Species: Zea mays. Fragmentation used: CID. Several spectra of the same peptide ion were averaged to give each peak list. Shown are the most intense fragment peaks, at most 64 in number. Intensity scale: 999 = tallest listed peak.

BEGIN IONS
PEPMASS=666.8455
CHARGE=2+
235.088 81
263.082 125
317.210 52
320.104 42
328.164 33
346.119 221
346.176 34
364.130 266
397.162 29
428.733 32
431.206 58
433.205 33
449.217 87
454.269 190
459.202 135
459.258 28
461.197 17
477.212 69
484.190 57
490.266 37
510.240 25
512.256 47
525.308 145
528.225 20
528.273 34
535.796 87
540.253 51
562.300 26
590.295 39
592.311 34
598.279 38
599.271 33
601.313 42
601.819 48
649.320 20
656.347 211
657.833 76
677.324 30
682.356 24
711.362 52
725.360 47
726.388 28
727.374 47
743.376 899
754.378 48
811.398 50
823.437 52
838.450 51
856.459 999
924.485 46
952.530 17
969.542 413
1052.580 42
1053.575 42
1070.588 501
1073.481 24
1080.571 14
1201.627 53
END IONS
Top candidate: MMTILSMAHGLK
Match probability: 99%
Calculated monoisotopic mass: 1331.6764 Da | Backbone bonds with an ion: 10 of 11 | Residues the ladder does not order: L11-K12
Peak assignments: {"y3 +GLK": 317.210, "y4 +H": 454.269, "y5 +A": 525.308, "y6 +M": 656.347, "y7 +S": 743.376, "y8 +L": 856.459, "y8 2+": 428.733, "y9 +I": 969.542, "y10 +T": 1070.588, "y10 2+": 535.796, "y11 +M": 1201.627, "y11 2+": 601.313, "b2 +MM": 263.082, "b3 +T": 364.130, "b4 +I": 477.212, "b5 +L": 590.295, "b6 +S": 677.324, "b10": 1073.481, "y7-H2O": 725.360, "y8-H2O": 838.450, "y10-H2O": 1052.580, "y11-H2O 2+": 592.311, "b3-H2O": 346.119, "b4-H2O": 459.202, "a2": 235.088, "a4": 449.217, "a5": 562.300, "p-H2O 2+": 657.833, "int. MTI-H2O": 328.164, "int. MTI": 346.176, "int. MAHG": 397.162, "int. MTIL": 459.258, "y11 2+ 13C": 601.819, "y10-H2O 13C": 1053.575}